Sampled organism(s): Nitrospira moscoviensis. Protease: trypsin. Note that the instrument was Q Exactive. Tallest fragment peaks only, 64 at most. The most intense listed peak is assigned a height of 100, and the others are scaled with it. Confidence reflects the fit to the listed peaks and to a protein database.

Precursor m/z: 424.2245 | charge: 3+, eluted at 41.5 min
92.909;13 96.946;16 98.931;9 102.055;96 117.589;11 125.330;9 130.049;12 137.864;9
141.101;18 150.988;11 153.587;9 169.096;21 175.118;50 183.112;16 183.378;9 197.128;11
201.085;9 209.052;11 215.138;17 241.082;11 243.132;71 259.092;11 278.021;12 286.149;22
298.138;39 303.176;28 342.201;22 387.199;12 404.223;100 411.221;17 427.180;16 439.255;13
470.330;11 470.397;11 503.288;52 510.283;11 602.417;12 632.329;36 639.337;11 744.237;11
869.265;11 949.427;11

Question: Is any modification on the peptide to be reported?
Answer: No modification to report.

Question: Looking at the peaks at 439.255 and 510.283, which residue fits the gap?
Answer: Taking the difference yields 71.028, in agreement with alanine (A), residue mass 71.037.

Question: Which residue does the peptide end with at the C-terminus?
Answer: Arginine, written R.

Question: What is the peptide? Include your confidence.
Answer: IEVPAEEVTQR [0.99]

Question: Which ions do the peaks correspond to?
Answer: 404.223 [y3]; 102.055 [immonium E]; 243.132 [b2]; 503.288 [y4]; 175.118 [y1]; 298.138 [PAE internal]; 632.329 [y5]; 303.176 [y2]; 286.149 [y2-NH3]; 342.201 [b3]; 169.096 [PA internal]; 141.101 [PA-CO internal]; 215.138 [a2]; 427.180 [PAEE internal]; 439.255 [b4]; 387.199 [y3-NH3]; 259.092 [EE internal]; 639.337 [b6]; 241.082 [EE-H2O internal]; 510.283 [b5]; 197.128 [VP internal]; 201.085 [AE internal]

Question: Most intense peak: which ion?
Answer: The ion y3 gives the peak at m/z 404.223; it corresponds to the last 3 residues (TQR), charge 1+.

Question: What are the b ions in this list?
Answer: b2, b3, b4, b5 and b6.